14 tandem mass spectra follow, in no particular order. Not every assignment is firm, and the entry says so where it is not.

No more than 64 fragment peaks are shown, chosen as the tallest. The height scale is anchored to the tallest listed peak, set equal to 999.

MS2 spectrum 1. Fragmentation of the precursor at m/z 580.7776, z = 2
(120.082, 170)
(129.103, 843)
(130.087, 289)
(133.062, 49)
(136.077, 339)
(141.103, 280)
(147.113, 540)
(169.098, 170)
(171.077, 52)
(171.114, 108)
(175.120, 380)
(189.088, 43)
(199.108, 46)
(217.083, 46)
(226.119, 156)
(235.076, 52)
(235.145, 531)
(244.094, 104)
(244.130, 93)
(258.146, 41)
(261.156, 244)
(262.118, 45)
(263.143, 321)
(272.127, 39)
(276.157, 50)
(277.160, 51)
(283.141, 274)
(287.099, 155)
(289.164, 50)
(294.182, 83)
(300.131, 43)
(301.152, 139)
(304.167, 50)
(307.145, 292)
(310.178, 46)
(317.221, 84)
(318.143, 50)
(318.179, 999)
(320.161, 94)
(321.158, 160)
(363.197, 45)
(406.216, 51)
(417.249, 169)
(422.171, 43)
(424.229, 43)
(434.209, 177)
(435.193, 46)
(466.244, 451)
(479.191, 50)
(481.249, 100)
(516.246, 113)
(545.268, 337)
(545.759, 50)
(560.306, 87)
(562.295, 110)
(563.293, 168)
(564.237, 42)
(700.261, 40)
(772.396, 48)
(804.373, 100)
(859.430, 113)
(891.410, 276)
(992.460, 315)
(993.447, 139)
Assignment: APTSS[Formyl]EGADAVK (0.85); APTS[Formyl]SEGADAVK (0.05)
The peaks do not settle the modification site.
Molecular formula: C47H77N13O21
Theoretical neutral mass: 1159.5357 Da
Precursor mass error: +4.3 ppm
Measured neutral mass: 1159.541 Da
Identified fragments, assuming the first: 129.103 is y1-H2O, 130.087 is y1-NH3, 141.103 is a2, 147.113 is y1, 169.098 is b2, 317.221 is y3, 560.306 is y6, 804.373 is y8, 891.410 is y9, 992.460 is y10

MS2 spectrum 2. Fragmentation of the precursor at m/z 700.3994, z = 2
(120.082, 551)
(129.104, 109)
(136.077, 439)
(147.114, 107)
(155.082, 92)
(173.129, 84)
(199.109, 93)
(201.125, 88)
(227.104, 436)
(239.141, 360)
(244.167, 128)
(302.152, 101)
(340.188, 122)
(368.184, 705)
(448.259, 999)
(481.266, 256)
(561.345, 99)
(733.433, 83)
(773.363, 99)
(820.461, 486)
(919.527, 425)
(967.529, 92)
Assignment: [Formyl]-IPEIVSATLPGFK (0.85)
Molecular formula: C66H106N14O19
Theoretical neutral mass: 1398.7759 Da
Precursor mass error: +6.0 ppm
Measured neutral mass: 1398.784 Da
Identified fragments: 120.082 is imm. F, 129.104 is y1-H2O, 147.114 is y1, 155.082 is int. PG, 199.109 is int. PE-CO, 227.104 is int. PE, 239.141 is b2, 302.152 is int. PGF, 340.188 is a3, 368.184 is b3, 448.259 is y4, 481.266 is b4, 561.345 is y5, 733.433 is y7, 820.461 is y8, 919.527 is y9

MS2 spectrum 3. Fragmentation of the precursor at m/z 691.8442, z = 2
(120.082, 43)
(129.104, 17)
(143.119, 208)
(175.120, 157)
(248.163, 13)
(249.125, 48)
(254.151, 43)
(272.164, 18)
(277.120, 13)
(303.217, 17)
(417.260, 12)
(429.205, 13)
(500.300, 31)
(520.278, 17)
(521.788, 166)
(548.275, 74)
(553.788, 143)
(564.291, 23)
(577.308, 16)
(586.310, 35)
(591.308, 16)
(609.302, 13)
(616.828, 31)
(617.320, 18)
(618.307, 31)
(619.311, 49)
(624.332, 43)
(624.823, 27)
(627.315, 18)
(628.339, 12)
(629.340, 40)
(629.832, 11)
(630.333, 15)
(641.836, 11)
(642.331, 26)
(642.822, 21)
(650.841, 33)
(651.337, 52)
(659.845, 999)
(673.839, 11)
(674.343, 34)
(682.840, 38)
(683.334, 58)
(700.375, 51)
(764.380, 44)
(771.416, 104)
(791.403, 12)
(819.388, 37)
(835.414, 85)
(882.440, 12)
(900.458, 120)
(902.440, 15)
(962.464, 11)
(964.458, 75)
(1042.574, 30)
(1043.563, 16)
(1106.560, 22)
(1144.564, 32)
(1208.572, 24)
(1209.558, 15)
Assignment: FEK[Methyl]EAAEM[Oxidation]NKR (0.90)
Molecular formula: C58H95N17O20S
Theoretical neutral mass: 1381.6660 Da
Precursor mass error: +5.7 ppm
Measured neutral mass: 1381.674 Da
Identified fragments: 120.082 is imm. F, 175.120 is y1, 249.125 is a2, 277.120 is b2, 303.217 is y2, 417.260 is y3, 500.300 is y4-CH4SO, 520.278 is a4, 521.788 is y9-CH4SO++, 548.275 is b4, 553.788 is y9++, 564.291 is y4, 586.310 is y10-CH4SO++, 609.302 is y10-H2O++, 618.307 is y10++, 619.311 is b5, 629.340 is y5-CH4SO, 659.845 is p-CH4SO++, 682.840 is p-H2O++, 683.334 is p-NH3++, 700.375 is y6-CH4SO, 764.380 is y6, 771.416 is y7-CH4SO, 791.403 is a7, 819.388 is b7, 835.414 is y7, 900.458 is y8-CH4SO, 964.458 is y8, 1042.574 is y9-CH4SO, 1106.560 is y9, 1144.564 is b10-CH4SO, 1208.572 is b10

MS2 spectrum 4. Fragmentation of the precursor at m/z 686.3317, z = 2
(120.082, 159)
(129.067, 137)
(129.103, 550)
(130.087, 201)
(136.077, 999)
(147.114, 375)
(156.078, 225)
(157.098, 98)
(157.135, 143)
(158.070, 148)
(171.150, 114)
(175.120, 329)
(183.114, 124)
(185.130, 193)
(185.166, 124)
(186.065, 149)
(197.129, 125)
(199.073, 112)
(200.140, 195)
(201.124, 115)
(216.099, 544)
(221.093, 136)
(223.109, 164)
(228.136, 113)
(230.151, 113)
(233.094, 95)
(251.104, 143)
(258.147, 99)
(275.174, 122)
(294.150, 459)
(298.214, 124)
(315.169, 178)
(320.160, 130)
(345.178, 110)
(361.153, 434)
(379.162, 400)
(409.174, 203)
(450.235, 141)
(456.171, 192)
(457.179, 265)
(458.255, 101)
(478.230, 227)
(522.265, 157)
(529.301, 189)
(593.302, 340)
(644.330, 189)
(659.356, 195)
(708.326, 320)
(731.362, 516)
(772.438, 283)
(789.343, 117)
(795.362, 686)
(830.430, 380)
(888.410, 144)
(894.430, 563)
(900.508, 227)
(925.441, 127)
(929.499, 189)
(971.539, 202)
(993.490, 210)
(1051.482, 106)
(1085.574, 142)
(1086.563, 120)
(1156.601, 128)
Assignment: YSQVVSN[Deamidated]ALDM[Oxidation]K (0.99)
Molecular formula: C58H94N14O22S
Theoretical neutral mass: 1370.6388 Da
Precursor mass error: +7.3 ppm
Measured neutral mass: 1370.649 Da
Identified fragments: 129.103 is y1-H2O, 130.087 is y1-NH3, 136.077 is imm. Y, 147.114 is y1, 157.135 is int. AL-CO, 185.130 is int. AL, 200.140 is int. QV-CO, 216.099 is int. SQ, 223.109 is a2, 228.136 is int. QV, 230.151 is y2-CH4SO, 233.094 is b2-H2O, 251.104 is b2, 294.150 is y2, 315.169 is int. SQV, 345.178 is y3-CH4SO, 361.153 is b3-H2O, 379.162 is b3, 409.174 is y3, 450.235 is a4, 478.230 is b4, 522.265 is y4, 529.301 is y5-CH4SO, 593.302 is y5, 644.330 is y6-CH4SO, 708.326 is y6, 731.362 is y7-CH4SO, 795.362 is y7, 830.430 is y8-CH4SO, 894.430 is y8, 929.499 is y9-CH4SO, 993.490 is y9

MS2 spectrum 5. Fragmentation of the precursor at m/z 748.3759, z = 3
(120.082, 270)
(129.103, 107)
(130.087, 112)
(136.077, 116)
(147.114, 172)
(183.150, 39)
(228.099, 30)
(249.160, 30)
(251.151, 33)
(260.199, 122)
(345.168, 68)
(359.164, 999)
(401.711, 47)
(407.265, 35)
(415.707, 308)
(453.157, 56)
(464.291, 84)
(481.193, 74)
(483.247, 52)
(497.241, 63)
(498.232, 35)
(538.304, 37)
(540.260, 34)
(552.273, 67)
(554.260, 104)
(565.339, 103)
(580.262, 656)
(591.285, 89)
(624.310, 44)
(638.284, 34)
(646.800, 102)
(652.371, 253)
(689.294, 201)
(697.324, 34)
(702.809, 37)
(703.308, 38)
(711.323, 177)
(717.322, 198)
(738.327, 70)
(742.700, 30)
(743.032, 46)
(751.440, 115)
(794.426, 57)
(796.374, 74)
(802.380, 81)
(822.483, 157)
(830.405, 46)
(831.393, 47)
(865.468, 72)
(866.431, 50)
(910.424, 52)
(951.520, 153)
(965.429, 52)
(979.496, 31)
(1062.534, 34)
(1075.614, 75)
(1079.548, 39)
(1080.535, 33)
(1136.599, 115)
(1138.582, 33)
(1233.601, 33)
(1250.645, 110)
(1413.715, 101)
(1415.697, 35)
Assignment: none found
Measured neutral mass: 2242.106 Da

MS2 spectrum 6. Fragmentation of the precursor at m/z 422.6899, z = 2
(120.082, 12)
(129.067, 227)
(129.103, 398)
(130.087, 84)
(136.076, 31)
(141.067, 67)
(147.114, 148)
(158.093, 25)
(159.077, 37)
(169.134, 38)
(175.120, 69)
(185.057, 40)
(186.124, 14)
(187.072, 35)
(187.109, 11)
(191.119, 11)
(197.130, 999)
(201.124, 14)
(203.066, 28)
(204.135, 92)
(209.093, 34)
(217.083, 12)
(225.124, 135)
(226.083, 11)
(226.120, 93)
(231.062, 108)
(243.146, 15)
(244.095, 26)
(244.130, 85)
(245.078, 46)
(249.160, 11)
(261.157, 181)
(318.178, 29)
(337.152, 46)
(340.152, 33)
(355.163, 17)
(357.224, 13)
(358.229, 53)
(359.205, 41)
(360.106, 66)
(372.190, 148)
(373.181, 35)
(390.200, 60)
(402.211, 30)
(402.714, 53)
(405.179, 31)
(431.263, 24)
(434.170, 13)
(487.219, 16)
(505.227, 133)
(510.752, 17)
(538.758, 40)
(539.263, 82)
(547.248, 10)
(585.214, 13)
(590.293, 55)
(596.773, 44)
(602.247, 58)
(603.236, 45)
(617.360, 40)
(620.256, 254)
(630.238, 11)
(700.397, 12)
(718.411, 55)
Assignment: [Glu->pyro-Glu]-EIDDENK (0.75)
Measured neutral mass: 843.365 Da
Identified fragments: 129.103 is y1-H2O, 130.087 is y1-NH3, 147.114 is y1, 197.130 is a2, 203.066 is int. DD-CO, 217.083 is int. DE-CO, 225.124 is b2, 226.083 is int. EN-H2O, 231.062 is int. DD, 243.146 is y2-H2O, 244.095 is int. EN, 244.130 is y2-NH3, 245.078 is int. DE, 261.157 is y2, 340.152 is b3, 360.106 is int. DDE, 372.190 is y3-H2O, 390.200 is y3, 487.219 is y4-H2O, 505.227 is y4, 602.247 is y5-H2O, 620.256 is y5

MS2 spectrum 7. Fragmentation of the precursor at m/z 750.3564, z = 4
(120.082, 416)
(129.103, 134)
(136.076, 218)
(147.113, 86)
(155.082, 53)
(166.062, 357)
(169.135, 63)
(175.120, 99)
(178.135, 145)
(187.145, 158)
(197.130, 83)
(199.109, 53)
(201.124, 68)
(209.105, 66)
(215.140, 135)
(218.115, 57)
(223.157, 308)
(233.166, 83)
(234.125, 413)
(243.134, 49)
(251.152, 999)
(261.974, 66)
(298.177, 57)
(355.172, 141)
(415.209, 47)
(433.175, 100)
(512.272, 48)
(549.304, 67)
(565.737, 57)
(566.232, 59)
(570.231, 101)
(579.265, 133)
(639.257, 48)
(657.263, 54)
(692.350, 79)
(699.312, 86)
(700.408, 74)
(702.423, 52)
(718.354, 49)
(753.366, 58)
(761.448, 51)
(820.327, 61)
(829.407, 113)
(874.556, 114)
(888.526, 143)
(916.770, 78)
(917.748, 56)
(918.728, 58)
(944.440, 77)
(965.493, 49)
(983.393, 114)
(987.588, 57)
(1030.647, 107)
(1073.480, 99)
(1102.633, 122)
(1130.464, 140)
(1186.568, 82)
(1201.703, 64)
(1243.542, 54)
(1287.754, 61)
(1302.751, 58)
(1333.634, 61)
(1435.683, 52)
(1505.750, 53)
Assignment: LHPGYDHSYYFIATFIEDHISHHAQ (0.90)
Molecular formula: C140H188N36O39
Theoretical neutral mass: 2997.3834 Da
Precursor mass error: +4.3 ppm
Measured neutral mass: 2997.396 Da
Identified fragments: 120.082 is imm. F, 136.076 is imm. Y, 155.082 is int. PG, 201.124 is int. IS, 209.105 is int. HA, 215.140 is int. IE-CO, 218.115 is y2, 223.157 is a2, 243.134 is int. IE, 251.152 is b2, 355.172 is y3, 415.209 is y7++, 433.175 is int. PGYD, 570.231 is int. PGYDH, 579.265 is y5, 657.263 is int. PGYDHS, 692.350 is y6, 753.366 is y13++, 829.407 is y7, 944.440 is y8, 1073.480 is y9, 1186.568 is y10, 1333.634 is y11

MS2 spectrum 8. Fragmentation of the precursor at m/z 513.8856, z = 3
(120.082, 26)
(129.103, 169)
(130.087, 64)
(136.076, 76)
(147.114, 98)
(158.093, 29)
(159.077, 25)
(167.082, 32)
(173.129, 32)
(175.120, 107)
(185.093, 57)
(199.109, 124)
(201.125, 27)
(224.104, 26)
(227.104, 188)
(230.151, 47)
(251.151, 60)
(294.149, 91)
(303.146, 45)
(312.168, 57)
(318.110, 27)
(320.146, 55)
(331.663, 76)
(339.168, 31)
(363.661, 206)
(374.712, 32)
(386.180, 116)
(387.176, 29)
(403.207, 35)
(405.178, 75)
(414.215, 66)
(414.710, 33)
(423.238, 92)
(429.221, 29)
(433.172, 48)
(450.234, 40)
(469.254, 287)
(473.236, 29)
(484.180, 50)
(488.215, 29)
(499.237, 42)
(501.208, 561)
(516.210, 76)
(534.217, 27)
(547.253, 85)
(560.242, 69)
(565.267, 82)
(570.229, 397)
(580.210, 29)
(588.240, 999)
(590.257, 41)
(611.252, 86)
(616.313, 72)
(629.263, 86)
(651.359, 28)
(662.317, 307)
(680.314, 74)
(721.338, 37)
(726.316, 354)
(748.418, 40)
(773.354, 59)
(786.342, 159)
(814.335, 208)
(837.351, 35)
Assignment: RNDDSPEPS[Formyl]GYM[Oxidation]K (0.85)
Molecular formula: C62H94N18O26S
Theoretical neutral mass: 1538.6307 Da
Precursor mass error: +2.7 ppm
Measured neutral mass: 1538.635 Da
Identified fragments: 129.103 is y1-H2O, 130.087 is y1-NH3, 136.076 is imm. Y, 147.114 is y1, 167.082 is int. SP-H2O, 185.093 is int. SP, 199.109 is int. PE-CO, 227.104 is int. PE, 230.151 is y2-CH4SO, 294.149 is y2, 331.663 is y6-CH4SO++, 363.661 is y6++, 386.180 is b3, 433.172 is int. PS[Formyl]GY, 450.234 is y4-CH4SO, 484.180 is b4-NH3, 501.208 is b4, 560.242 is a5, 565.267 is y5-CH4SO, 570.229 is b5-H2O, 580.210 is int. PS[Formyl]GYM[Oxidation], 588.240 is b5, 611.252 is y5-H2O, 629.263 is y5, 662.317 is y6-CH4SO, 726.316 is y6, 786.342 is a7, 814.335 is b7, 837.351 is y7-H2O

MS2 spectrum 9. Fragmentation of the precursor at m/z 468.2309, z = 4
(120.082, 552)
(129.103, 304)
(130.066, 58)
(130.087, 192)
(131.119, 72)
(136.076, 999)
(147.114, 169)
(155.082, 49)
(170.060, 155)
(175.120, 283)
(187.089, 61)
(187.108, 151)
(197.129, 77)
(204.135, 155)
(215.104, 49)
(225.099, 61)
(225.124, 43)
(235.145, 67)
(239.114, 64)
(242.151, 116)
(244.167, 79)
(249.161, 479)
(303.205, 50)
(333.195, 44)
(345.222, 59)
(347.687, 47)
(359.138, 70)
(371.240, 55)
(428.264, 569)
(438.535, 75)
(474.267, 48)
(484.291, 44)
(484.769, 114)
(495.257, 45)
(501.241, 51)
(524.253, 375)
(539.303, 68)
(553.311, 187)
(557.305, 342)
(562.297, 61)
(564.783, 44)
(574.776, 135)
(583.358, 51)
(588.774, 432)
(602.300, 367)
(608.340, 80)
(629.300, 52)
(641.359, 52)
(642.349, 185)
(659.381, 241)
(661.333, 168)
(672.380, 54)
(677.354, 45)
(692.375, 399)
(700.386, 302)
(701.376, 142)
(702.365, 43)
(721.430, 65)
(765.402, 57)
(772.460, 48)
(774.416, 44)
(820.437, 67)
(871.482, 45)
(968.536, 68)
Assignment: M[Oxidation]GTLID[Dehydrated]RFDEHEGPVR (0.15); M[Oxidation]GTLIDRFD[Dehydrated]EHEGPVR (0.10); M[Oxidation]GT[Dehydrated]LIDRFDEHEGPVR (0.05)
The peaks do not settle the modification site.
Measured neutral mass: 1868.894 Da
Identified fragments, assuming the first: 120.082 is imm. F, 175.120 is y1, 347.687 is y6++, 371.240 is y3, 428.264 is y4, 438.535 is b11+++, 524.253 is b9++, 557.305 is y5, 588.774 is b10++, 629.300 is b6

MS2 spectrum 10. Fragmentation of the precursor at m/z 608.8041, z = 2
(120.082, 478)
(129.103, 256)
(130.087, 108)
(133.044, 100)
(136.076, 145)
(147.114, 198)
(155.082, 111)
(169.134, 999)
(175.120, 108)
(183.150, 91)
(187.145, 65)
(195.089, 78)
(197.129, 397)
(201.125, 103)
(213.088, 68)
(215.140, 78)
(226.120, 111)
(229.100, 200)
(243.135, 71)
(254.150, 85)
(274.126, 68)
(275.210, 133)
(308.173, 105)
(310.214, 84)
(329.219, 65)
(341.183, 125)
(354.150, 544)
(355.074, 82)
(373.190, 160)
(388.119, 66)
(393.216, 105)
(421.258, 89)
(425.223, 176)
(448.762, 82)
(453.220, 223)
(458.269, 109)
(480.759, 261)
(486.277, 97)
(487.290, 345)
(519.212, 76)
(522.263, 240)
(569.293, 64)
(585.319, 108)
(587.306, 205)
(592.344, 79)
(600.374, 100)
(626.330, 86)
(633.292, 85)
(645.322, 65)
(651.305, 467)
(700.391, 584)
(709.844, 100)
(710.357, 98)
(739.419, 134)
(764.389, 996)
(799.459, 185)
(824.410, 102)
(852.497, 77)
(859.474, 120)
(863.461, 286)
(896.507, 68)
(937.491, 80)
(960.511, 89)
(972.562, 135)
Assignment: C[Pyro-carbamidomethyl]LPVLEEM[Oxidation]VK (0.75)
Measured neutral mass: 1215.594 Da
Identified fragments: 129.103 is y1-H2O, 130.087 is y1-NH3, 147.114 is y1, 229.100 is a2, 310.214 is int. LPV, 329.219 is y3-CH4SO, 354.150 is b3, 393.216 is y3, 425.223 is a4, 448.762 is y8-CH4SO++, 453.220 is b4, 480.759 is y8++, 519.212 is int. LEEM[Oxidation], 522.263 is y4, 587.306 is y5-CH4SO, 633.292 is y5-H2O, 651.305 is y5, 700.391 is y6-CH4SO, 764.389 is y6, 799.459 is y7-CH4SO, 863.461 is y7, 896.507 is y8-CH4SO, 960.511 is y8

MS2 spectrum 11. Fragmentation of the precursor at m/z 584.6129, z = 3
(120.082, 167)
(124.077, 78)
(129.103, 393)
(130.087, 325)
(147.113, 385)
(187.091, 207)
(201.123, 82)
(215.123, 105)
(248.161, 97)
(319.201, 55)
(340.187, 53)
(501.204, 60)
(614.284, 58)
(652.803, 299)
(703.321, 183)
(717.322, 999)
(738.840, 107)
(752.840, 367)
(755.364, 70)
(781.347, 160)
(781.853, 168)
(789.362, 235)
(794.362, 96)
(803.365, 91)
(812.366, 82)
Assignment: M[Oxidation]LEE[Dehydrated]IEREFEEATK (0.10); M[Oxidation]LE[Dehydrated]EIEREFEEATK (0.10)
The peaks do not settle the modification site.
Measured neutral mass: 1750.817 Da
Identified fragments, assuming the first: 120.082 is imm. F, 129.103 is y1-H2O, 130.087 is y1-NH3, 147.113 is y1, 248.161 is y2, 319.201 is y3, 501.204 is b4, 614.284 is b5, 652.803 is b10++, 717.322 is b11++, 752.840 is b12++, 794.362 is b13-H2O++, 803.365 is b13++

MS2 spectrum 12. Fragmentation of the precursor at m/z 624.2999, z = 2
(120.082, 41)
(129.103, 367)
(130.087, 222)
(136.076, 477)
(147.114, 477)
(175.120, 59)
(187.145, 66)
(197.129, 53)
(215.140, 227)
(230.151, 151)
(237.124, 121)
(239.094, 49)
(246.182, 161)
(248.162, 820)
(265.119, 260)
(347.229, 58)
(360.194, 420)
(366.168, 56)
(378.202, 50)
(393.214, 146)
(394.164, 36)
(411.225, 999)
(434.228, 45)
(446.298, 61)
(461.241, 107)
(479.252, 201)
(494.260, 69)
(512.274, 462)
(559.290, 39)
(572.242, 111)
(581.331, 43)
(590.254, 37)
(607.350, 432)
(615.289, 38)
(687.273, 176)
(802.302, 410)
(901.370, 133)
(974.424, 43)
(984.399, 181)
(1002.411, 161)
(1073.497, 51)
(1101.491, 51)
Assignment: RDNGEN[Deamidated]DVTVK (0.85); RDN[Deamidated]GENDVTVK (0.15)
The peaks do not settle the modification site.
Molecular formula: C49H82N16O22
Theoretical neutral mass: 1246.5790 Da
Precursor mass error: +5.0 ppm
Measured neutral mass: 1246.585 Da
Identified fragments, assuming the first: 129.103 is y1-H2O, 130.087 is y1-NH3, 147.114 is y1, 246.182 is y2, 347.229 is y3, 446.298 is y4, 572.242 is b5, 615.289 is p-H2O++, 687.273 is b6, 802.302 is b7, 901.370 is b8, 974.424 is a9, 984.399 is b9-H2O, 1002.411 is b9, 1073.497 is a10, 1101.491 is b10

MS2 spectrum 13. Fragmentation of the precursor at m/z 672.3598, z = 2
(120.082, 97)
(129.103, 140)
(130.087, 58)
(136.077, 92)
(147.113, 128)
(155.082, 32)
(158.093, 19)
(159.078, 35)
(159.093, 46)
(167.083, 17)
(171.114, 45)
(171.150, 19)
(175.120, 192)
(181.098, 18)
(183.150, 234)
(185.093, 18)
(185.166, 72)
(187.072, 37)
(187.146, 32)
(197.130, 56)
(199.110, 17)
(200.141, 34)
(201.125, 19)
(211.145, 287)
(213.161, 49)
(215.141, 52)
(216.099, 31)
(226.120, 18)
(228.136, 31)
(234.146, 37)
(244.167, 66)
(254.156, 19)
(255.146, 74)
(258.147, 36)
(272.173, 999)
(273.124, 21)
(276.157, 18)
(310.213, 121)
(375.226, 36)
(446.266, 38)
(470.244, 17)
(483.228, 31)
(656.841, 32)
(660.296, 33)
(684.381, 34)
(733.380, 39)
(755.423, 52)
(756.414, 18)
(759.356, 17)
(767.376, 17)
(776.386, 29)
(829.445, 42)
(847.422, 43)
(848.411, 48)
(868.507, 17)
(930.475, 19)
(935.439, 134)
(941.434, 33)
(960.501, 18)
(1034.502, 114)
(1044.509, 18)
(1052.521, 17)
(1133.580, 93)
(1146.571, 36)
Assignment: PLVVSDSAEAVEK (0.99)
Molecular formula: C58H98N14O22
Theoretical neutral mass: 1342.6980 Da
Precursor mass error: +5.2 ppm
Measured neutral mass: 1342.705 Da
Identified fragments: 129.103 is y1-H2O, 130.087 is y1-NH3, 147.113 is y1, 183.150 is a2, 211.145 is b2, 258.147 is y2-H2O, 276.157 is y2, 310.213 is b3, 375.226 is y3, 446.266 is y4, 733.380 is y7, 848.411 is y8, 935.439 is y9, 1034.502 is y10, 1133.580 is y11

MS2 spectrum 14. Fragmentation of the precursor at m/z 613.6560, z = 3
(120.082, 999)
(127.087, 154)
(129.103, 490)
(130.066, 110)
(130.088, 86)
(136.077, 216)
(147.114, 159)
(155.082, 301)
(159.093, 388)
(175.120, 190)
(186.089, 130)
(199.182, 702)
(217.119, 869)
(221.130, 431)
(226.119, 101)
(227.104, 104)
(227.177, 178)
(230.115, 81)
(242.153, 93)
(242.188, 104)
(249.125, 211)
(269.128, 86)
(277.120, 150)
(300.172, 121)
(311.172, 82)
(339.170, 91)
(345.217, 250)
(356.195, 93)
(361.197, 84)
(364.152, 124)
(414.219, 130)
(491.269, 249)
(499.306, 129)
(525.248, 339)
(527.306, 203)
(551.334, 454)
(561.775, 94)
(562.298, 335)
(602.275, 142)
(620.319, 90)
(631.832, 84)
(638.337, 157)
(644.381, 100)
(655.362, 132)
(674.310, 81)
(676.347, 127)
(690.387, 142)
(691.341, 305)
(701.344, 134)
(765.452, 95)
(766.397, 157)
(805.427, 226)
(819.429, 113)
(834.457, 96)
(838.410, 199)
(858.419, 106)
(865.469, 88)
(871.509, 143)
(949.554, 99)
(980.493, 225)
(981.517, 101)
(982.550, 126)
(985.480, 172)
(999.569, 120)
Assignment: GPAPGNAVFNLVVHAC[Carbamidomethyl]SK picked at isotope +1 (0.70)
Measured neutral mass: 1837.946 Da (M+1 peak)
Identified fragments: 120.082 is imm. F, 127.087 is a2, 129.103 is y1-H2O, 130.088 is y1-NH3, 147.114 is y1, 155.082 is b2, 217.119 is y2-NH3, 226.119 is b3, 269.128 is int. PGN, 602.275 is y5, 701.344 is y6

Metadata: Organism of origin: Arabidopsis thaliana. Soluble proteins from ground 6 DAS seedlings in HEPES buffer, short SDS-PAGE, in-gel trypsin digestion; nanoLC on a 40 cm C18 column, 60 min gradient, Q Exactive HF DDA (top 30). The digestion used trypsin.